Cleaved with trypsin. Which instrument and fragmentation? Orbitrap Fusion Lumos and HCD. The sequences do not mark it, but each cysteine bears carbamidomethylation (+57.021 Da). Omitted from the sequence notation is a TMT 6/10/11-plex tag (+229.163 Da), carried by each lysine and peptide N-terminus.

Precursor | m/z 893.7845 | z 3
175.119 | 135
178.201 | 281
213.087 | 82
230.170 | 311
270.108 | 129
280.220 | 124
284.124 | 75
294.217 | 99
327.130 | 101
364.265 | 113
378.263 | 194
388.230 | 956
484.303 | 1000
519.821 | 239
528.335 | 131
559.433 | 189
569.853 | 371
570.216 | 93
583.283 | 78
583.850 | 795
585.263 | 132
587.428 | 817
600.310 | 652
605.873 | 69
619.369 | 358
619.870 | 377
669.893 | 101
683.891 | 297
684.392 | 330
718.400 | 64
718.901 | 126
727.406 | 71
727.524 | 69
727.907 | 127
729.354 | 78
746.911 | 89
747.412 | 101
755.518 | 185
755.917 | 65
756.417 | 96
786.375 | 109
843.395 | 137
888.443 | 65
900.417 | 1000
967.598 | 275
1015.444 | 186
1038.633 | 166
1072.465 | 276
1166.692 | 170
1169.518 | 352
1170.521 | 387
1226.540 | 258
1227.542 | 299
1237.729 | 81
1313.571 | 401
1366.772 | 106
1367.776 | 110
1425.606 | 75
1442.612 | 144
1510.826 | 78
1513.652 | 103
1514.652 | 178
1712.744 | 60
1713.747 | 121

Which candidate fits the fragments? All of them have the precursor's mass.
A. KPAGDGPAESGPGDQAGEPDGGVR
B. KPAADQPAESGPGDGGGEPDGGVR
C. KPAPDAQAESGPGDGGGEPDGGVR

The answer is C. Match counts for b and y ions: 9 for A, 28 for B and 33 for C.

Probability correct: 99%
Ions assigned:
* 175.119 = y1
* 388.230 = y4
* 600.310 = y6
* 729.354 = y7
* 786.375 = y8
* 843.395 = y9
* 900.417 = y10
* 1015.444 = y11
* 1072.465 = y12
* 1169.518 = y13
* 585.263 = y13^2
* 1226.540 = y14
* 1313.571 = y15
* 1442.612 = y16
* 1513.652 = y17
* 1712.744 = y19
* 587.428 = b1
* 294.217 = b1^2
* 755.518 = b3
* 378.263 = b3^2
* 967.598 = b5
* 484.303 = b5^2
* 1038.633 = b6
* 519.821 = b6^2
* 1166.692 = b7
* 583.850 = b7^2
* 1237.729 = b8
* 619.369 = b8^2
* 1366.772 = b9
* 683.891 = b9^2
* 727.406 = b10^2
* 1510.826 = b11
* 755.917 = b11^2
* 583.283 = y6-17
* 718.400 = b10-18^2
* 746.911 = b11-18^2
* 559.433 = a1
* 727.524 = a3
* 213.087 = int PD
* 270.108 = int PGD
* 284.124 = int APD
* 327.130 = int GPGD
* 230.170 = cleaved tag
* 619.870 = b8^2 13C
* 684.392 = b9^2 13C
* 747.412 = b11-18^2 13C
* 756.417 = b11^2 13C
* 1170.521 = y13 13C
* 1227.542 = y14 13C
* 1367.776 = b9 13C
* 1514.652 = y17 13C
* 1713.747 = y19 13C